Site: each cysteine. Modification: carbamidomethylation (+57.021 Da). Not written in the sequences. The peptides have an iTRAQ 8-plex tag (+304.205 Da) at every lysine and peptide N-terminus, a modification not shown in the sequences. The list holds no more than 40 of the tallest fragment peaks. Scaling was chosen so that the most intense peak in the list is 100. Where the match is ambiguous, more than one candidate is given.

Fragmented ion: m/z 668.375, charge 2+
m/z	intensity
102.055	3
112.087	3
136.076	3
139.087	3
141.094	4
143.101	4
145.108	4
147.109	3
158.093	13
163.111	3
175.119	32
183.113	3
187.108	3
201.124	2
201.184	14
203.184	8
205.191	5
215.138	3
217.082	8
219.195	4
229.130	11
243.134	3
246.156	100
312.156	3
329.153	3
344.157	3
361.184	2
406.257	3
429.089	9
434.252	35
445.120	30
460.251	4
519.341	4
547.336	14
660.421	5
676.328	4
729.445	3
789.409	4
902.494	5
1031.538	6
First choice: ELLSEVDAR (high, 99%)
Modified residues: only the fixed ones
Formula: C50[13C]7H98N15[15N]O20
Monoisotopic mass: 1334.7348 Da
Bond coverage: 7 of 8
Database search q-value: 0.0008
Observed mass: 1334.735 Da
Stretches of unproven order: S4-E5
Assigned peaks:
102.055 immonium E
112.087 immonium R-NH3
158.093 y1-NH3
175.119 y1
183.113 internal LS-H2O
201.124 internal LS
217.082 internal SE
229.130 y2-NH3
246.156 y2
344.157 y3-NH3
361.184 y3
406.257 a1
434.252 b1
460.251 y4
519.341 a2
547.336 b2
660.421 b3
676.328 y6
729.445 b4-H2O
789.409 y7
902.494 y8

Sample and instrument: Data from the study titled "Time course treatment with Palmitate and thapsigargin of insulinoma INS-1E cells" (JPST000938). The sample is from Rattus rattus. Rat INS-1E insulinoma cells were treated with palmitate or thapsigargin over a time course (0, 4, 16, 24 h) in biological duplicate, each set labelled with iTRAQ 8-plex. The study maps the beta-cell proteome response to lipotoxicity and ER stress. Peptides were produced with trypsin as the protease. Which instrument and fragmentation? LTQ Orbitrap Velos and HCD.